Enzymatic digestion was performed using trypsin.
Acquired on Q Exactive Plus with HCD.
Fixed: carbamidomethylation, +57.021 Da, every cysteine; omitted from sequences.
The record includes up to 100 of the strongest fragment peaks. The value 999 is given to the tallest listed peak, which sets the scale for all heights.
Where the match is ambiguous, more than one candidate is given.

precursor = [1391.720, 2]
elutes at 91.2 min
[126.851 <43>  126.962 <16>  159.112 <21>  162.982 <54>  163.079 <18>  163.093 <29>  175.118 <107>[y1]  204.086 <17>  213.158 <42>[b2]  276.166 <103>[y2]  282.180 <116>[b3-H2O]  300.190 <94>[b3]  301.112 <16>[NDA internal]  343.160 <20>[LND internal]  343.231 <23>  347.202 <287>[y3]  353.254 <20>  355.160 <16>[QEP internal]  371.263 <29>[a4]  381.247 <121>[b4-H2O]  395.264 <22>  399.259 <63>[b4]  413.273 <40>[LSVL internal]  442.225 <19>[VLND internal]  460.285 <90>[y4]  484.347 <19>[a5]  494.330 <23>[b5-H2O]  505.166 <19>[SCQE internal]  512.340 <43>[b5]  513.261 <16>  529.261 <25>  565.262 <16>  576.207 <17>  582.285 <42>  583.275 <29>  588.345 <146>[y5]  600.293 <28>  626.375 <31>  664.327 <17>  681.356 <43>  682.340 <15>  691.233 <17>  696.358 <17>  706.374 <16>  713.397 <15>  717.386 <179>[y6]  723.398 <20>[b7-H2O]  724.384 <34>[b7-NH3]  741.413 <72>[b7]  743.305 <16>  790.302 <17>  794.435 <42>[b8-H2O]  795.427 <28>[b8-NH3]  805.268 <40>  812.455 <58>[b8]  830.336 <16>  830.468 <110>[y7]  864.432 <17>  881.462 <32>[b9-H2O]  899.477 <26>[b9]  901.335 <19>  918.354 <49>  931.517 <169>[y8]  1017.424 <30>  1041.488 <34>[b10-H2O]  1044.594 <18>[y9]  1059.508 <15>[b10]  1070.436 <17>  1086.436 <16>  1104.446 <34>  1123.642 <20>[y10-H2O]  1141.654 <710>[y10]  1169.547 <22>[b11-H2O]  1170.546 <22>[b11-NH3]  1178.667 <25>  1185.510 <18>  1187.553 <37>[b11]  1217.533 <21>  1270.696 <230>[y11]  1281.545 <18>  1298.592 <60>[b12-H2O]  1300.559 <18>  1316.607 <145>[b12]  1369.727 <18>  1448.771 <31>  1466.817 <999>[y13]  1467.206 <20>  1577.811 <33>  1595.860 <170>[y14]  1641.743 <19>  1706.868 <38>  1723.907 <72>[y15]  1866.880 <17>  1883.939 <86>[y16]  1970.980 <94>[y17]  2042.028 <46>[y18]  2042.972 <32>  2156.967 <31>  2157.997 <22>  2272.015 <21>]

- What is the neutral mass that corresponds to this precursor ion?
  The m/z less the proton mass (1.00728), all multiplied by 2, is 2781.425 Da.

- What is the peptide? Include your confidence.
  VLSVLNDASCQEPVEPLTLEQIATR
Confidence: firm
Other candidates: none

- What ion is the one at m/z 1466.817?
  Peak m/z 1466.817 -> y13: the last 13 residues (PVEPLTLEQIATR), charge 1+.

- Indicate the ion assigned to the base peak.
  That peak, m/z 1466.817, is y13: the last 13 residues (PVEPLTLEQIATR), charge 1+.